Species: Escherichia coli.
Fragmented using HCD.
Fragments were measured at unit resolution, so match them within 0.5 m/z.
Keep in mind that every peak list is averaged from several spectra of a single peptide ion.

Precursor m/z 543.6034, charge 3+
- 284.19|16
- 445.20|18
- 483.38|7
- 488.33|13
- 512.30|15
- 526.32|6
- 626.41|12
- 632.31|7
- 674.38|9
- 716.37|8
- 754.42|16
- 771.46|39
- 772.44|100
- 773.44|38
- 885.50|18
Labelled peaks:
m/z 772.44: y7
m/z 773.44: y7 isotope
m/z 445.20: b4
m/z 885.50: y8
m/z 754.42: y7-H2O
m/z 526.32: y4-NH3
ID: E[-18.0106]EFGGELIDGGPWLK
Estimated confidence: low, 60%